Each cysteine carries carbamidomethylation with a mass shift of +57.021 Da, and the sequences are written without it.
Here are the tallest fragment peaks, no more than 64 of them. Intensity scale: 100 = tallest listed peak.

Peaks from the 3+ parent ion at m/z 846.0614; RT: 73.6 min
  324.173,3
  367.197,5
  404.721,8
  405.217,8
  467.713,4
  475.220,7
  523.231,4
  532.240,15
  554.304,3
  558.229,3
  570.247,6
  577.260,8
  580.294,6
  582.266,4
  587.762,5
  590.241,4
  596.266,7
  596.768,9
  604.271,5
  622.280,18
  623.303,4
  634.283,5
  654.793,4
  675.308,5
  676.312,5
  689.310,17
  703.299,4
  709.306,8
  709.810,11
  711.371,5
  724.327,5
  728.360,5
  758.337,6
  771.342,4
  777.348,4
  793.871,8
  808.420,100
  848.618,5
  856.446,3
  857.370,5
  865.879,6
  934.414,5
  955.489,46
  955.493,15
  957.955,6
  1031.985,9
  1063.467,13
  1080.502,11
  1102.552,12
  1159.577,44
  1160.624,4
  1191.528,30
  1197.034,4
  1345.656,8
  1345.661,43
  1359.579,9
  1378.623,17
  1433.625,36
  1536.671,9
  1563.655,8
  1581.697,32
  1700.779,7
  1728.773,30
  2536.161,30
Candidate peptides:
1. DGSSKFPTNEQWGFFPSASVGYK 0.99
Formula: C117H162N28O36 | Intensity explained: 62% | Bond coverage: 11 of 22 | Measured neutral mass: 2535.162 Da | Specificity: one end was not made by the enzyme
Peak labels: 367.197 is y3, 404.721 is y8^2+, 467.713 is b9^2+, 475.220 is b5, 523.231 is b10-18^2+, 532.240 is b10^2+, 558.229 is internal NEQW, 580.294 is y11^2+, 587.762 is b11-17^2+, 596.266 is b11^2+, 596.768 is b11^2+ iso1, 604.271 is b6-18, 622.280 is b6, 689.310 is b12^2+, 709.306 is b13-17^2+, 709.810 is b13-17^2+ iso1, 711.371 is y7, 728.360 is y13-18^2+, 808.420 is y8, 934.414 is b9, 955.489 is y9, 957.955 is y17^2+, 1063.467 is b10, 1102.552 is y10, 1159.577 is y11, 1191.528 is b11, 1345.656 is y12, 1359.579 is b12-18, 1581.697 is b14, 1700.779 is a15, 1728.773 is b15

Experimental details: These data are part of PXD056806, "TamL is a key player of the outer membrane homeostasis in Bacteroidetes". The sample originates from Flavobacterium johnsoniae. The sample: medium: CYE medium. Peptides were produced with trypsin as the protease. Mass spectrometer used: timsTOF Pro.